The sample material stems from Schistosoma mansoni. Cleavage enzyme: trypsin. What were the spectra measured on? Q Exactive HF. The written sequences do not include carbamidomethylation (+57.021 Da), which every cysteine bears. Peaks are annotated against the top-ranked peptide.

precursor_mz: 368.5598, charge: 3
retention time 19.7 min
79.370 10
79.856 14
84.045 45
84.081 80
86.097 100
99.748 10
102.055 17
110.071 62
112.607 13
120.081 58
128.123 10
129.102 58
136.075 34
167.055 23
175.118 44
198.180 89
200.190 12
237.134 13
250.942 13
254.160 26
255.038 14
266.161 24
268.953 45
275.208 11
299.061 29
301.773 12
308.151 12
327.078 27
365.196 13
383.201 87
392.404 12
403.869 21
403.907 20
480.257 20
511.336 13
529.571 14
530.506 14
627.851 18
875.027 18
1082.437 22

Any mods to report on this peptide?
No reportable modification.

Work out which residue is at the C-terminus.
Lysine, written K.

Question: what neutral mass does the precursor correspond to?
Subtract 1.00728 from the m/z and multiply the result by 3: 1102.658 Da.

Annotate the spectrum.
{"275.208": "y2 +KK", "511.336": "y4 +VH", "254.160": "b2 +RP", "383.201": "b3 +E", "480.257": "b4 +P", "129.102": "y1-18", "237.134": "b2-17", "365.196": "b3-18", "84.045": "imm(E-18)", "84.081": "imm(K-17)", "86.097": "imm(L/I)", "102.055": "imm(E)", "110.071": "imm(H)"}

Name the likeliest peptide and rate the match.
{"RPEPIVHKK": "98%"}

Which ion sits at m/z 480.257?
The ion at m/z 480.257 is b4, corresponding to the first 4 residues (RPEP), charge 1+.

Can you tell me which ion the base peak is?
The identity of the m/z 86.097 peak is imm(L/I): the immonium ion of leucine or isoleucine.